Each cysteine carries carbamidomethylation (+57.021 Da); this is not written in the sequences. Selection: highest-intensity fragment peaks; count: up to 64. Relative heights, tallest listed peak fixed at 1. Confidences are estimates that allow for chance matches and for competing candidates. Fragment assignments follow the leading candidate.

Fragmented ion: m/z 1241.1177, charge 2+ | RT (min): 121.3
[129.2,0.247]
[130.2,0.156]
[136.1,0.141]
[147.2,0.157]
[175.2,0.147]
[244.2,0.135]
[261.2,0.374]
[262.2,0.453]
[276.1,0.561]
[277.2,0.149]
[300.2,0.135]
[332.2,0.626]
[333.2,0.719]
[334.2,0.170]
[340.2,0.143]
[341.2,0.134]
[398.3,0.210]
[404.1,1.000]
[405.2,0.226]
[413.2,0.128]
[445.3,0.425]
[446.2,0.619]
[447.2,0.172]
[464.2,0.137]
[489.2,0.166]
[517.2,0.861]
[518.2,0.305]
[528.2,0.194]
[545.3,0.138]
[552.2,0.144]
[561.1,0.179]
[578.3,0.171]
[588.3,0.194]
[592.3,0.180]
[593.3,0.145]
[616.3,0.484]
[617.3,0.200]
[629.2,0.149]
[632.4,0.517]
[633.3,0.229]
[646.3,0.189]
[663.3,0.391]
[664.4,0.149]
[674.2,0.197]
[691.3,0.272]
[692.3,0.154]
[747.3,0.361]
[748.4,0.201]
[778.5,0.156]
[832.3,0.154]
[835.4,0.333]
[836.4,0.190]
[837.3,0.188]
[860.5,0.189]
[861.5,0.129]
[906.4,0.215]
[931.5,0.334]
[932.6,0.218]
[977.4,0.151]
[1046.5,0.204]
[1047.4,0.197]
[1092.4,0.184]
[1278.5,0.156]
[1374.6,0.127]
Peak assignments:
262.2 y2 +SR
333.2 y3 +A
446.2 y4 +I
545.3 y5 +V
632.4 y6 +S
747.3 y7 +D
860.5 y8 +L
931.5 y9 +A
1046.5 y10 +D
1374.6 y13 +NTL
276.1 b2 +M[Oxidation]Q
404.1 b3 +Q
517.2 b4 +L
616.3 b5 +V
832.3 b7 +SE
528.2 y5-NH3
489.2 a4
588.3 a5
405.2 b3 M+1
447.2 y4 M+1
518.2 b4 M+1
617.3 b5 M+1
633.3 y6 M+1
748.4 y7 M+1
861.5 y8 M+1
932.6 y9 M+1
Interpretation: M[Oxidation]QQLVSEFQNTLDALDSVIASR
Est. probability: 99%
Alternatives: -
Modified residues: oxidation on M1; Molecular formula: C105H173N29O38S; Theoretical neutral mass: 2480.2217 Da; Matched intensity: 54%; Bond coverage: 15 of 21; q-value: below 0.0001; Precursor neutral mass: 2480.221 Da; Residues whose order the peaks leave open: M1-Q2, S6-E7, F8-Q9, N10-L12, S21-R22

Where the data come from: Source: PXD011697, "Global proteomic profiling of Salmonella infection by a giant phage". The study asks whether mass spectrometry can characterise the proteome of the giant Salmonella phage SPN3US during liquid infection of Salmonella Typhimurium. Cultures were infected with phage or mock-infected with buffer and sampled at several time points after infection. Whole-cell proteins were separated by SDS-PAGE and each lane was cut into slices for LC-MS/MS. The sample: organism: Salmonella enterica serovar Typhimurium; material: cells; medium: M9CA medium with glucose. Digestion: trypsin. The mass spectrometer was Orbitrap Fusion Lumos. Fragments were measured at unit resolution, so match them within 0.5 m/z.